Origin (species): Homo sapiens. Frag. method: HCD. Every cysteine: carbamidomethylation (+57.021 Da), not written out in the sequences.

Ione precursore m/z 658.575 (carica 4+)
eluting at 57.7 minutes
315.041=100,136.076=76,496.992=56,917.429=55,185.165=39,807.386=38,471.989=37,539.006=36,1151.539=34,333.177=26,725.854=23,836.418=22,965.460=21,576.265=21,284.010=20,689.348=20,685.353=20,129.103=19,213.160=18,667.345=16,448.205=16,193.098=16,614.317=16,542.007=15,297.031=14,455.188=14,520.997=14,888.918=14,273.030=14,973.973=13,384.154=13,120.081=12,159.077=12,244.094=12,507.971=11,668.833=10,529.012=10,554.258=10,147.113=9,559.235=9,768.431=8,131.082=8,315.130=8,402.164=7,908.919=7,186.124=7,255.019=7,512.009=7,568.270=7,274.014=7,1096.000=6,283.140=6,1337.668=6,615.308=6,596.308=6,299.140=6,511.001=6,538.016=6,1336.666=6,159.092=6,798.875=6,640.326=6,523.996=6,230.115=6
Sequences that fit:
1) VLSAAGDALGYYNGKWEFLQDGEK | 0.99
Chemical formula: C120H175N29O38
From protein: ADP-ribosylhydrolase ARH1 (ADPRH, P54922)
Protein positions: 9-32
Observed mass: 2630.271 Da
Peak assignments: 147.11 is y1; 333.18 is y3; 448.21 is y4; 576.27 is y5; 689.35 is y6; 836.42 is y7; 965.46 is y8; 1151.54 is y9; 640.33 is y10²⁺; 1336.67 is y11; 668.83 is y11²⁺; 725.85 is y12²⁺; 807.39 is y13²⁺; 888.92 is y14²⁺; 917.43 is y15²⁺; 973.97 is y16²⁺; 213.16 is b2; 614.32 is b7; 685.35 is b8; 129.10 is y1-H2O; 559.24 is y5-NH3; 798.88 is y13-NH3²⁺; 908.92 is y15-NH3²⁺; 596.31 is b7-H2O; 667.35 is b8-H2O; 185.17 is a2; 131.08 is internal SA-CO; 159.08 is internal SA; 186.12 is internal GK; 230.12 is internal SAA; 244.09 is internal QD; 315.13 is internal AAGD; 384.15 is internal GYY; 120.08 is imm F; 136.08 is imm Y; 159.09 is imm W; 1337.67 is y11 13C